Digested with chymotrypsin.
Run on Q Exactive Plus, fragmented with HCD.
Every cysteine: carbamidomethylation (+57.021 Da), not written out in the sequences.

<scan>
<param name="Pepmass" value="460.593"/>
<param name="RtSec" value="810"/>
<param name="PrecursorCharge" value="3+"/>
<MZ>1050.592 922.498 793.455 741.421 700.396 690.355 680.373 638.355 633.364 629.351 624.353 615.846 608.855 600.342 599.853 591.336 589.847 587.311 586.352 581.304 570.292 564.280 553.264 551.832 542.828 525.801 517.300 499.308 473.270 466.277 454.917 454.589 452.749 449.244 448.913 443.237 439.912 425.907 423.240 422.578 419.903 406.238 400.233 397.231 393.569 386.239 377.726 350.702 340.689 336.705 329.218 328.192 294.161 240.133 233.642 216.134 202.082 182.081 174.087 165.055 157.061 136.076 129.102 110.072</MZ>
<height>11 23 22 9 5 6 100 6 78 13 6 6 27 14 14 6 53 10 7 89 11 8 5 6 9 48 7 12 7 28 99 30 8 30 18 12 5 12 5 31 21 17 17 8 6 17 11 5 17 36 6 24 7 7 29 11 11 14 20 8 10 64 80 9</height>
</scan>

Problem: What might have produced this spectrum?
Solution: NSKKEIVDRKY (prob. 99%)

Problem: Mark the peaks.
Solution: 136.076 immonium Y | 174.087 a2 | 182.081 y1 | 202.082 b2 | 216.134 int(SK) | 233.642 y3 2+ | 294.161 b5 2+ | 340.689 y5 2+ | 350.702 b6 2+ | 386.239 int(KKE) | 393.569 y9 3+ | 397.231 y6 2+ | 400.233 b7 2+ | 422.578 y10 3+ | 452.749 y7-H2O 2+ | 454.589 precursor-H2O 3+ | 454.917 precursor-NH3 3+ | 466.277 y3 | 473.270 int(SKKE) | 525.801 y8 2+ | 564.280 y4-NH3 | 570.292 b5-NH3 | 581.304 y4 | 587.311 b5 | 589.847 y9 2+ | 591.336 b10-NH3 2+ | 599.853 b10 2+ | 624.353 y10-H2O 2+ | 633.364 y10 2+ | 680.373 y5 | 700.396 b6 | 793.455 y6 | 922.498 y7 | 1050.592 y8